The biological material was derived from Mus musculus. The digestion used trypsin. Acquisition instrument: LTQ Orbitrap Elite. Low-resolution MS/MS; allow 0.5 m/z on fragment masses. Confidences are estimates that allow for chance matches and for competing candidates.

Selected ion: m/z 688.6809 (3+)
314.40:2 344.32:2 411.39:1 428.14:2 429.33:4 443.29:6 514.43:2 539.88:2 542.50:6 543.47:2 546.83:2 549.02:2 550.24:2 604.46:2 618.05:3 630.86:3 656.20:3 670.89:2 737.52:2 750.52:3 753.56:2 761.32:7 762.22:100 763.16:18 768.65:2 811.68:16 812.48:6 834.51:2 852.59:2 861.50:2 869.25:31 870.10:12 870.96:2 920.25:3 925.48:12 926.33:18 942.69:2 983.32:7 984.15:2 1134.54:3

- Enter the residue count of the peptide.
  18 amino acid residues.

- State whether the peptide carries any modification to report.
  Yes. Modification entry: a heavy SILAC label on K18.

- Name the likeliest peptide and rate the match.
  VDIDVPDVDVHGPDWHLK[+8.0142] - 0.99

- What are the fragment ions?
  762.22: y13^2+
811.68: y14^2+
869.25: y15^2+
925.48: y16^2+
983.32: y17^2+
443.29: b4
542.50: b5
543.47: b5 isotope

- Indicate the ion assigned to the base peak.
  The identity of the m/z 762.22 peak is y13^2+: the last 13 residues (PDVDVHGPDWHLK), charge 2+.

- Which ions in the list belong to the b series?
  b4 and b5.

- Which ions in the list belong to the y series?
  y13, y14, y15, y16 and y17.

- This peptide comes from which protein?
  AHNAK nucleoprotein (Ahnak, E9Q616), residues 2606 to 2623.